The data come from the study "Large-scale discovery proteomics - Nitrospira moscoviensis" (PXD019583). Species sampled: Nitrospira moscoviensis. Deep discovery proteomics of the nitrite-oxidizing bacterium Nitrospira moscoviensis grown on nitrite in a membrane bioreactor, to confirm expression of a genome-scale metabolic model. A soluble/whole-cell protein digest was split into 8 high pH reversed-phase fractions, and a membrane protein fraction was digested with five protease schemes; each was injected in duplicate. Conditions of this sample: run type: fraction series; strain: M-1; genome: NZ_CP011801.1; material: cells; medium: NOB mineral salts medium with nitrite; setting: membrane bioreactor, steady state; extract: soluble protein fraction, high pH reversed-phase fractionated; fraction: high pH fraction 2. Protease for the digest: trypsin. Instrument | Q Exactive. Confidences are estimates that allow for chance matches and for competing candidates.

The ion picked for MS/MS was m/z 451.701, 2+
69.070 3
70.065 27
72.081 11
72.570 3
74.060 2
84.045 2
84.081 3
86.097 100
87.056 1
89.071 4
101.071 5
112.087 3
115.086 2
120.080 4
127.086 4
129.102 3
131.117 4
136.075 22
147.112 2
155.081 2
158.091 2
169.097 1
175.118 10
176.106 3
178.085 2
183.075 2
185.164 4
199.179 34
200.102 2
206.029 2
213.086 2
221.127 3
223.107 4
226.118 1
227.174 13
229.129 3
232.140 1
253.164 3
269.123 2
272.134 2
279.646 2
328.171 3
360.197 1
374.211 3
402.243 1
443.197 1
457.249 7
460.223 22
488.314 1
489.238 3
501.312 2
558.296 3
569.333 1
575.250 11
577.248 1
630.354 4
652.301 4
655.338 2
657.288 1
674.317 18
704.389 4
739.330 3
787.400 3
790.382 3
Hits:
1. YSYDQAR [good, 90%]
Modifications: none; Formula: C39H55N11O14; Theoretical neutral mass: 901.3930 Da; Intensity explained: 15%; Bond coverage: 5 of 6; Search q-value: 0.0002; Source protein: Metal-dependent carboxypeptidase (NITMOv2_0918, A0A0K2G9S9); Protein positions: 211-217; Taxon: Nitrospira moscoviensis; Neutral mass: 901.387 Da; Residues whose order the peaks leave open: Q5-A6
Assigned peaks:
84.045,immonium Q-17
101.071,immonium Q
112.087,immonium R-17
136.075,immonium Y
158.091,y_1-17
175.118,y_1
223.107,a_2
229.129,y_2-17
374.211,y_3
489.238,y_4
652.301,y_5
739.330,y_6
Likely interfering peptide: ILVDGNNR (2+, m/z 450.75): b_2 227.174, y_4 460.223, y_5 575.250, y_6 674.317, y_7 787.400